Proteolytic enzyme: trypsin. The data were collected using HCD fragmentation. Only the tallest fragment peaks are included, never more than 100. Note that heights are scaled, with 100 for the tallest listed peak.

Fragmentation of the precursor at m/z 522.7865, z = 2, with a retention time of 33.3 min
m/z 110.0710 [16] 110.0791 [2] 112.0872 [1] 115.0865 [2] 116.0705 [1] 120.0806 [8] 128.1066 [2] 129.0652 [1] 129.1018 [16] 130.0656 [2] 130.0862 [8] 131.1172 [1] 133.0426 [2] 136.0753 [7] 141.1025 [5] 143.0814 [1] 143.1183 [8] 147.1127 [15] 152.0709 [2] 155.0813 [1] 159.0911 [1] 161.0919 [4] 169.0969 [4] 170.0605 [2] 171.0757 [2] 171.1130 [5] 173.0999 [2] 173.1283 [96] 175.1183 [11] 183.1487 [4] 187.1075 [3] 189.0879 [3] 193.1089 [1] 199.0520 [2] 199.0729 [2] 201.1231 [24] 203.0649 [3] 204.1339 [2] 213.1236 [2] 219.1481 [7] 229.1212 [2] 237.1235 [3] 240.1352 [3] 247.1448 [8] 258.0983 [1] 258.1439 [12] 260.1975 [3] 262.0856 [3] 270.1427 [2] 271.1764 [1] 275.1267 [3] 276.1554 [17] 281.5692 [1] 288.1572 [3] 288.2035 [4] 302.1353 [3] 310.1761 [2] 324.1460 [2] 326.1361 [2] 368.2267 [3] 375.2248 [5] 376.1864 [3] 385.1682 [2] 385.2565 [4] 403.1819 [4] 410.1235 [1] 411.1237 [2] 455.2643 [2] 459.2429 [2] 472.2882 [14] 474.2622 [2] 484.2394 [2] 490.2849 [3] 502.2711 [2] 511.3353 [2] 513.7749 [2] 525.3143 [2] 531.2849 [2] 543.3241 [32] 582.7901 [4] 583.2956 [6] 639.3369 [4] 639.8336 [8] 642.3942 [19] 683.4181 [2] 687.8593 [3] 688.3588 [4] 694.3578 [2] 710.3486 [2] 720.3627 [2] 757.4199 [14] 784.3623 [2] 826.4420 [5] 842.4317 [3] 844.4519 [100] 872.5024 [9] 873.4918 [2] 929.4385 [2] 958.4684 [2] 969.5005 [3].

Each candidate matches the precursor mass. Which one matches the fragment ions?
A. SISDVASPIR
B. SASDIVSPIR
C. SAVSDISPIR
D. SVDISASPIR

The peptide is SISDVASPIR (A). Matched ions (b and y): 11 for A, 4 for B, 5 for C and 7 for D.

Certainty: confident, 99%
Peak assignments:
| m/z | ion |
|---|---|
| 112.0872 | R-NH3 immonium |
| 143.1183 | internal VA-CO |
| 171.1130 | internal VA |
| 173.1283 | a2 |
| 175.1183 | y1 |
| 201.1231 | b2 |
| 203.0649 | internal SD |
| 240.1352 | internal VAS-H2O |
| 258.1439 | internal VAS |
| 270.1427 | b3-H2O |
| 271.1764 | y2-NH3 |
| 288.1572 | b3 |
| 288.2035 | y2 |
| 302.1353 | internal SDV |
| 368.2267 | y3-NH3 |
| 385.1682 | b4-H2O |
| 385.2565 | y3 |
| 403.1819 | b4 |
| 455.2643 | y4-NH3 |
| 472.2882 | y4 |
| 484.2394 | b5-H2O |
| 525.3143 | y5-H2O |
| 543.3241 | y5 |
| 642.3942 | y6 |
| 757.4199 | y7 |
| 826.4420 | y8-H2O |
| 844.4519 | y8 |